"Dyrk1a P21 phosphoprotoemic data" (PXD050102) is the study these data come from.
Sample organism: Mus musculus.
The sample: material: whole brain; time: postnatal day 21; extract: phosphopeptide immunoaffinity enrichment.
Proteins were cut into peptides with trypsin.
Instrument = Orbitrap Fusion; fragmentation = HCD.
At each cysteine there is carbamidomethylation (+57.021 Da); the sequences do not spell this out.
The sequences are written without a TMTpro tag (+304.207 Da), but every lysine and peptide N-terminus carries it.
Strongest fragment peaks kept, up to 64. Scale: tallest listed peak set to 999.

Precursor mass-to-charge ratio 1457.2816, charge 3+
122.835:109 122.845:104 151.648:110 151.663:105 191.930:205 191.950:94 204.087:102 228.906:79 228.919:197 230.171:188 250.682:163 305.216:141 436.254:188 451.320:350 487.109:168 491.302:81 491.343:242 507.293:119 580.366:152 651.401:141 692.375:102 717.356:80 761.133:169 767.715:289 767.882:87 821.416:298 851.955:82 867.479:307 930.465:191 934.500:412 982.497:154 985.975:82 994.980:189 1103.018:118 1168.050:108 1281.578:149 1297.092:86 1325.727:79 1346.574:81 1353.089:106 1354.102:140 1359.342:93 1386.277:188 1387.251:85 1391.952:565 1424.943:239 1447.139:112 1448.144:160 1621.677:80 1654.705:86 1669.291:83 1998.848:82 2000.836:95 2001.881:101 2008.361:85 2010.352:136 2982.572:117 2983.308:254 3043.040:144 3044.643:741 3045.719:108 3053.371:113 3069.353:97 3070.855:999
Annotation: intact tag = 305.216, b1+ = 436.254, y1+ = 451.320, b2+ = 507.293, y2+ = 580.366, y3+ = 651.401, b4+ = 692.375, b5+ = 821.416, y5+ = 867.479, b14++ = 930.465, b6+ = 934.500, y6+ = 982.497, b15-H2O++ = 985.975, b15++ = 994.980, b17-H3PO4++ = 1103.018, y9-H3PO4+ = 1281.578, b21-H3PO4++ = 1354.102, b23-H3PO4++ = 1447.139
Candidate sequences: {"MAGQEIPEEGREVEEFS(ph)EEEDADDS(ph)DDSEAEK": 0.90}
Monoisotopic mass: 4368.7799 Da
Precursor mass error: +9.9 ppm
Explained intensity: 30%
Bonds covered: 12 of 31
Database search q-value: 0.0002
Protein: WW domain-binding protein 11 (Wbp11, Q923D5)
Location: 337-368
Organism: Mus musculus